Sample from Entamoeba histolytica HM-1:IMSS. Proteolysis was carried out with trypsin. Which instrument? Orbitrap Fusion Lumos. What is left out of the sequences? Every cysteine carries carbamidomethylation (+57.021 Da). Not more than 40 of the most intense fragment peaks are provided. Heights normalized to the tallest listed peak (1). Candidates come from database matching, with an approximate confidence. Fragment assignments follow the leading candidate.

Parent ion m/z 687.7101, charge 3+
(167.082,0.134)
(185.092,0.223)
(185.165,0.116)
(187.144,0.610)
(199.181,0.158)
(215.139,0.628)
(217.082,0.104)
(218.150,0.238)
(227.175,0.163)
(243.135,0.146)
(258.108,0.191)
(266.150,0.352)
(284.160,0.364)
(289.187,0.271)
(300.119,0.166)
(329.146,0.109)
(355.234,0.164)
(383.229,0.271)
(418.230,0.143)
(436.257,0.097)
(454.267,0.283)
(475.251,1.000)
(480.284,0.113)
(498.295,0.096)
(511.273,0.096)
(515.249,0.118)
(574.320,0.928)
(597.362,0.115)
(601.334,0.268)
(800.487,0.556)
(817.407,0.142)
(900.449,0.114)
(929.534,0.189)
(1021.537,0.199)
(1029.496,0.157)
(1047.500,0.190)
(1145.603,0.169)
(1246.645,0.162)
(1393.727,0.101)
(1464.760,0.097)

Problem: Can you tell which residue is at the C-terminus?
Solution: K (lysine).

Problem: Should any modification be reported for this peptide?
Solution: Negative.

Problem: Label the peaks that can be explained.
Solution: 167.082: int. PS-H2O, 185.092: int. PS, 187.144: a2, 199.181: int. IL-CO, 215.139: b2, 217.082: int. TD, 218.150: y2, 227.175: int. IL, 243.135: int. EI, 258.108: int. GEA, 266.150: int. PSV-H2O, 284.160: int. PSV, 289.187: y3, 329.146: int. GEAA, 383.229: int. PSVV, 418.230: y4, 454.267: int. PSVVA, 475.251: y5, 480.284: b5-H2O, 498.295: b5, 574.320: y6, 597.362: b6, 601.334: int. PSVVAF, 800.487: y8, 929.534: y9, 1145.603: y11, 1246.645: y12, 1393.727: y13, 1464.760: y14

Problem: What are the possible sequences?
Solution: {"ITPSVVAFTDTEILVGEAAK": 0.99}

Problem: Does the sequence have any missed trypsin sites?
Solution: There are none.